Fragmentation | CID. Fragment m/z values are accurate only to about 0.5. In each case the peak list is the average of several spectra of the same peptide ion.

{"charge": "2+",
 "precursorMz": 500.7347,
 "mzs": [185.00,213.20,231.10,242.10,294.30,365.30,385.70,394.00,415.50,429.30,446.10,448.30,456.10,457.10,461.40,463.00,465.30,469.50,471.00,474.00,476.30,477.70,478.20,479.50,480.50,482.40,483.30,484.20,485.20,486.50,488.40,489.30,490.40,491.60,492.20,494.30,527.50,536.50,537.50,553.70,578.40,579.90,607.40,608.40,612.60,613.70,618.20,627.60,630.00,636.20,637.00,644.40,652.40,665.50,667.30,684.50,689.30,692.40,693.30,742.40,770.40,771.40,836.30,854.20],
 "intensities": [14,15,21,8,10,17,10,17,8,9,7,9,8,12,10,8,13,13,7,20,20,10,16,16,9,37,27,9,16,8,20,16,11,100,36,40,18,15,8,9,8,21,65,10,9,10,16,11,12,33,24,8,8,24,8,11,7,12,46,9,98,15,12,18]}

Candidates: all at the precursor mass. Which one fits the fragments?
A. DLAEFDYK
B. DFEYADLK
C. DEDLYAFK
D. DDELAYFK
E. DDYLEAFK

Answer: E
Matched b and y ions by option: 2 for A, 2 for B, 4 for C, 6 for D and 10 for E.

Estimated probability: 99%
Peak annotations:
* 213.20 = b2-H2O
* 231.10 = b2
* 294.30 = y2
* 365.30 = y3
* 394.00 = b3
* 476.30 = y4-H2O
* 491.60 = p-H2O++
* 494.30 = y4
* 607.40 = y5
* 608.40 = y5 13C
* 618.20 = b5-H2O
* 636.20 = b5
* 689.30 = b6-H2O
* 770.40 = y6
* 771.40 = y6 13C
* 836.30 = b7-H2O
* 854.20 = b7